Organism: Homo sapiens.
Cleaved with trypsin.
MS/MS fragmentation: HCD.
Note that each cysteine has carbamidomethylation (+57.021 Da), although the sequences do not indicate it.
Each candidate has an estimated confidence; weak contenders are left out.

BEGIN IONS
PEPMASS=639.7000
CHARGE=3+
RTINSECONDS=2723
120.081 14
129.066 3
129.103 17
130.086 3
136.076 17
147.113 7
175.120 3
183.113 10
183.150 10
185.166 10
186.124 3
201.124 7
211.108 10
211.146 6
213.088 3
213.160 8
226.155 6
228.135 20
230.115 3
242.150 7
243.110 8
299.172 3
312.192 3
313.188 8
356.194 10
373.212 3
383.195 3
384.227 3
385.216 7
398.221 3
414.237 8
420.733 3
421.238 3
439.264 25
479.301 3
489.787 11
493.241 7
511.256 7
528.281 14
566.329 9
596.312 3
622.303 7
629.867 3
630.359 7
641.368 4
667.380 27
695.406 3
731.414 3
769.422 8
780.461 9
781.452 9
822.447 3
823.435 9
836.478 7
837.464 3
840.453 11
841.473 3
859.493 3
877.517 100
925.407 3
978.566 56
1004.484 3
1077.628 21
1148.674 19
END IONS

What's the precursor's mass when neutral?
1916.078 Da [(m/z − 1.00728) × 3].

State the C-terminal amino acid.
Lysine (K).

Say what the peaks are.
m/z 147.113: y1 +K
m/z 479.301: y4 +FGK
m/z 566.329: y5 +S
m/z 667.380: y6 +T
m/z 780.461: y7 +I
m/z 877.517: y8 +P
m/z 439.264: y8(2+)
m/z 978.566: y9 +T
m/z 489.787: y9(2+)
m/z 1077.628: y10 +V
m/z 1148.674: y11 +A
m/z 695.406: y13(2+) +LQ
m/z 781.452: y15(2+) +TA
m/z 228.135: b2 +LN
m/z 356.194: b3 +Q
m/z 528.281: b5 +TA
m/z 641.368: b6 +L
m/z 769.422: b7 +Q
m/z 840.453: b8 +A
m/z 129.103: y1-H2O
m/z 130.086: y1-NH3
m/z 629.867: y12-H2O(2+)
m/z 630.359: y12-NH3(2+)
m/z 836.478: y16-H2O(2+)
m/z 211.108: b2-NH3
m/z 511.256: b5-NH3
m/z 822.447: b8-H2O
m/z 823.435: b8-NH3
m/z 183.113: internal-VT-H2O
m/z 183.150: internal-PI-CO
m/z 186.124: internal-GK
m/z 201.124: internal-VT
m/z 211.146: internal-PI
m/z 230.115: internal-QT
m/z 242.150: internal-LQ
m/z 243.110: internal-NQ
m/z 299.172: internal-QAV
m/z 312.192: internal-TPI
m/z 313.188: internal-ALQ
m/z 384.227: internal-ALQA
m/z 414.237: internal-QTAL
m/z 120.081: immonium F

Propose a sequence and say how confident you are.
1. LNQTALQAVTPITSFGKK (confidence 99%)